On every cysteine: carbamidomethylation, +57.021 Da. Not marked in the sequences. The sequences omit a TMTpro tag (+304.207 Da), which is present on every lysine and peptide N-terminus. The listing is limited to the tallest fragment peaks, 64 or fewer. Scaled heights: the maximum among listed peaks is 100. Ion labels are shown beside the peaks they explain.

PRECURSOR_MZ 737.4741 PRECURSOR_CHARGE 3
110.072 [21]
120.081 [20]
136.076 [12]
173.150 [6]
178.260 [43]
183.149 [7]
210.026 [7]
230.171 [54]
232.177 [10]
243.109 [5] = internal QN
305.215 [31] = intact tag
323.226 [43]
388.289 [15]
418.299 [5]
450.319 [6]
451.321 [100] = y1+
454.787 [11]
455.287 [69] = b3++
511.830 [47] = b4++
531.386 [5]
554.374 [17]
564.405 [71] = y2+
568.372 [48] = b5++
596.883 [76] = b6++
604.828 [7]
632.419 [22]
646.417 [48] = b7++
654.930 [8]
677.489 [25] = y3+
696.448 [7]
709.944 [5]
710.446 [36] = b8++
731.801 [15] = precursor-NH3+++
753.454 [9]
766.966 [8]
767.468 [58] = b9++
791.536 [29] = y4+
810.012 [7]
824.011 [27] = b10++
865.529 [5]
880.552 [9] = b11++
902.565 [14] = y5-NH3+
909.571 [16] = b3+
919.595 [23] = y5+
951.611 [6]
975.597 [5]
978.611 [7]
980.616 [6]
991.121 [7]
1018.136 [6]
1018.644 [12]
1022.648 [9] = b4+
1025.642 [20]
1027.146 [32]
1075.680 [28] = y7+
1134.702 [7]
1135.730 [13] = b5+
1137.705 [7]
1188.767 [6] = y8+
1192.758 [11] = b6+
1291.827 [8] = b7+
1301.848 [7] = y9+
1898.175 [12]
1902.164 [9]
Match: GKDLIGVQNLLK
How sure: very high
Mods: only the fixed ones
Molecular formula: C82[13C]21H179N19[15N]6O26
Backbone bonds with an ion: 9 of 11
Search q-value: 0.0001
Source protein: Spectrin alpha chain, non-erythrocytic 1 (Sptan1, P16546)
Position in protein: 813-824
Organism: Mus musculus
Observed mass: 2209.400 Da
Order taken from the database: G1-D3

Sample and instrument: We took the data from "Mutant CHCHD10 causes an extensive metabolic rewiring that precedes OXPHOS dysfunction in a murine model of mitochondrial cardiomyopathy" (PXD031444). Organism of origin: Mus musculus. Proteolysis was carried out with trypsin. The mass spectrometer used was Orbitrap Fusion Lumos, with HCD as the fragmentation method.